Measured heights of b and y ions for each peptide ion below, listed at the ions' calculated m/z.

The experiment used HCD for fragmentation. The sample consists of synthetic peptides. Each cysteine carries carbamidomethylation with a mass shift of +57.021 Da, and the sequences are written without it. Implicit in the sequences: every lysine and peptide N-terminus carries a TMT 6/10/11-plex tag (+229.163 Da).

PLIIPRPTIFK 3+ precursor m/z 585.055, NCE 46
327.22 3 b1
376.28 36 y1
417.77 2 y5^2
440.31 90 b2
460.32 6 b6^2
523.34 51 y2
544.34 7 y7^2
553.39 100 b3
600.89 4 y8^2
636.43 20 y3
657.43 4 y9^2
666.48 43 b4
713.97 3 y10^2
737.48 13 y4
834.53 41 y5
1087.68 10 y7
1200.77 4 y8
1313.85 3 y9
1426.93 4 y10

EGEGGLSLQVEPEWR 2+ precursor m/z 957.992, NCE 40
175.12 60 y1
359.21 37 b1
361.20 100 y2
416.23 31 b2
472.24 1 y7^2
490.24 2 y3
545.28 31 b3
587.29 89 y4
602.30 16 b4
659.32 41 b5
716.34 9 y5
772.40 35 b6
815.40 8 y6
859.44 51 b7
943.46 7 y7
972.52 21 b8
1056.55 7 y8
1100.58 35 b9
1143.58 7 y9
1199.65 6 b10
1256.66 2 y10
1313.68 5 y11
1328.69 5 b11
1370.71 12 y12
1499.75 2 y13
1556.77 10 y14

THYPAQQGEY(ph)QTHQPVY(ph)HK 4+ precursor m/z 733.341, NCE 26
316.17 23 b3^2
364.70 14 b4^2
376.28 14 y1
400.22 53 b5^2
464.25 89 b6^2
468.28 41 b2
476.75 60 y5^2
513.33 13 y2
528.28 87 b7^2
540.78 9 y6^2
556.79 14 b8^2
609.31 12 y7^2
621.31 16 b9^2
625.94 29 y12^3
631.34 86 b3
660.29 38 b14^3
668.63 11 y13^3
711.31 17 y14^3
723.86 7 y9^2
767.34 100 y16^3
799.43 25 b5
806.68 8 b17^3
821.70 31 y17^3
845.37 20 y10^2
909.89 13 y11^2
925.91 9 b13^2
927.49 27 b6
938.41 93 y12^2
952.49 29 y5
989.94 21 b14^2
1002.43 12 y13^2
1101.98 7 y15^2

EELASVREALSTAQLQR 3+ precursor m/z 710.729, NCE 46
175.12 100 y1
303.18 11 y2
359.21 33 b1
416.26 9 y3
488.26 67 b2
507.79 7 b7^2
544.32 4 y4
572.31 9 b8^2
601.34 49 b3
607.83 13 b9^2
615.36 11 y5
664.37 8 b10^2
672.38 48 b4
707.89 11 b11^2
716.40 9 y6
758.41 19 b12^2
759.41 40 b5
803.44 24 y7
821.97 3 y15^2
857.96 3 b14^2
858.48 9 b6
916.52 11 y8
987.56 12 y9
1116.60 9 y10

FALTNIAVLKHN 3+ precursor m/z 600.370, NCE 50
133.06 3 y1
270.12 20 y2
377.24 46 b1
448.28 100 b2
561.36 56 b3
627.38 6 y3
662.41 31 b4
740.46 3 y4
776.45 44 b5
839.53 1 y5
889.53 4 b6
960.57 2 b7

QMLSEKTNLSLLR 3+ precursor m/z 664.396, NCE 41
175.12 100 y1
288.20 9 y2
358.23 74 b1
401.29 6 y3
488.32 13 y4
489.27 64 b2
587.38 18 y8^2
588.35 27 b6^2
601.40 13 y5
602.35 36 b3
638.87 22 b7^2
689.39 19 b4
695.42 22 y10^2
695.89 94 b8^2
715.45 19 y6
751.96 27 y11^2
752.43 52 b9^2
795.95 66 b10^2
816.49 28 y7
817.48 42 y12^2
818.43 28 b5
852.49 19 b11^2
1173.75 7 y8
1389.83 20 y10
1502.91 11 y11
1503.86 7 b9
1633.95 9 y12

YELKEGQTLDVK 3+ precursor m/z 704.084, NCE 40
376.28 71 y1
393.23 27 b1
475.34 100 y2
496.81 15 b4^2
522.28 48 b2
561.33 23 b5^2
589.84 10 b6^2
590.37 28 y3
635.36 13 b3
653.87 24 b7^2
703.46 57 y4
704.40 99 b8^2
738.45 8 y9^2
760.94 5 b9^2
794.99 11 y10^2
804.50 25 y5
818.45 62 b10^2
859.51 11 y11^2
989.58 19 y7
1118.63 17 y8
1121.66 8 b5
1306.74 6 b7
1635.90 8 b10

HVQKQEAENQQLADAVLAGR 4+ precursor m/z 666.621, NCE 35
175.12 15 y1
232.14 9 y2
297.68 8 b3^2
303.18 19 y3
317.88 4 b4^3
360.56 13 b5^3
367.23 21 b1
403.58 34 b6^3
416.26 39 y4
427.26 27 b7^3
466.30 15 b2
470.27 24 b8^3
476.31 26 b4^2
508.28 30 b9^3
515.33 31 y5
540.34 25 b5^2
550.97 42 b10^3
586.37 64 y6
593.66 15 b11^3
604.86 56 b6^2
631.35 5 b12^3
640.38 40 b7^2
693.37 2 b14^3
701.39 75 y7
704.90 68 b8^2
761.92 65 b9^2
772.43 100 y8
811.45 1 b18^3
825.95 51 b10^2
830.46 2 b19^3
885.52 51 y9
889.98 37 b11^2
946.52 4 b12^2
1013.57 13 y10
1039.56 4 b14^2
1124.61 2 b16^2
1208.72 1 b6

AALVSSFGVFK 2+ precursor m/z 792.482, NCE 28
301.21 42 b1
372.24 58 b2
376.28 53 y1
485.33 95 b3
523.34 53 y2
584.40 100 b4
622.41 17 y3
671.43 36 b5
679.43 55 y4
758.46 22 b6
826.50 28 y5
905.53 18 b7
913.53 31 y6
962.55 21 b8
1000.57 94 y7
1061.62 30 b9
1099.63 44 y8
1208.69 9 b10
1212.72 24 y9
1283.76 29 y10

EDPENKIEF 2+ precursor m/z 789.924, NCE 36
474.24 100 b2
571.29 8 b3
586.32 71 b6^2
642.86 43 b7^2
700.34 26 b4
707.38 54 b8^2
765.47 17 y4
814.38 28 b5
879.51 30 y5
1008.56 8 y6
1105.61 86 y7

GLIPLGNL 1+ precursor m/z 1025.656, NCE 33
287.19 7 b1
303.17 2 y3
400.28 76 b2
416.25 1 y4
513.36 100 b3
610.41 3 b4
626.39 3 y6
723.50 7 b5
780.52 4 b6
894.56 4 b7

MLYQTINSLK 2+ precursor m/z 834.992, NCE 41
361.21 100 b1
376.28 48 y1
474.29 66 b2
489.36 16 y2
576.39 20 y3
637.36 37 b3
690.43 24 y4
765.42 34 b4
803.52 10 y5
866.46 22 b5
904.57 11 y6
979.55 6 b6
1032.63 4 y7
1093.59 6 b7
1180.62 4 b8
1195.69 4 y8
1308.77 2 y9